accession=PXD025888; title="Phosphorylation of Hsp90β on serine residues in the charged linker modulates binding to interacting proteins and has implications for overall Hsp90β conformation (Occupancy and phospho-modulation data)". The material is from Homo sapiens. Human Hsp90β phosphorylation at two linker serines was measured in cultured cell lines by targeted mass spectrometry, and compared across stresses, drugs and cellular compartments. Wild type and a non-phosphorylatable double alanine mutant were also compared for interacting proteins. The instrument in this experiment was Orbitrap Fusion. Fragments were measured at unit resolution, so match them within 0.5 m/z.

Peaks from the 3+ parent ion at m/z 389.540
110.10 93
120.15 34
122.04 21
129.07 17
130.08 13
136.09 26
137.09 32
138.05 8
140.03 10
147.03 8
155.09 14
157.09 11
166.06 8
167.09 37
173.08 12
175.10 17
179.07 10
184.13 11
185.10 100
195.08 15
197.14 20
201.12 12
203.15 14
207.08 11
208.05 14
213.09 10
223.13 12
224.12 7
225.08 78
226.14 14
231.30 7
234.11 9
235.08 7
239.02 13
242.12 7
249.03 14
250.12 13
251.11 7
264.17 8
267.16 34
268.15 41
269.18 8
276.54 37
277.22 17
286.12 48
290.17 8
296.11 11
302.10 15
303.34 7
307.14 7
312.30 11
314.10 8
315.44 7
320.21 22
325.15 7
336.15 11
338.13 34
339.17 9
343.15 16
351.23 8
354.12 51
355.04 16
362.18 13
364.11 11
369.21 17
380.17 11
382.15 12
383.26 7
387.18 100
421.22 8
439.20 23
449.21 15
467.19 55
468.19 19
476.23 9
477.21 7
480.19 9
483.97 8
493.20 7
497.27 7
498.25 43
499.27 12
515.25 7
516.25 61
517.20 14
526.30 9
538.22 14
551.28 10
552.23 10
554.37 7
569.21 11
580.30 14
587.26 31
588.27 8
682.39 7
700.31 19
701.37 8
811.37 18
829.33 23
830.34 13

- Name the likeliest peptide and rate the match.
  LSHELAETTR[+10.0083] (0.99)

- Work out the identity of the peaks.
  [(110.10, "imm H"), (167.09, "y1-H2O"), (173.08, "a2"), (185.10, "y1"), (201.12, "b2"), (234.11, "b4(2+)"), (286.12, "y2"), (338.13, "b3"), (369.21, "y3-H2O"), (387.18, "y3"), (439.20, "a4"), (449.21, "b4-H2O"), (467.19, "b4"), (468.19, "b4 13C"), (483.97, "y8(2+)"), (516.25, "y4"), (517.20, "y4 13C"), (580.30, "b5"), (587.26, "y5"), (588.27, "y5 13C"), (682.39, "y6-H2O"), (700.31, "y6"), (701.37, "y6 13C"), (829.33, "y7"), (830.34, "y7 13C")]

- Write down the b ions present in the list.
  b2, b3, b4 and b5.

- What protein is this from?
  Protein bicaudal D homolog 2 (BICD2, Q8TD16), residues 29 to 38.

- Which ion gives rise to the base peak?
  Ion: y1. m/z: 185.10. Corresponds to the last residue (R), charge 1+.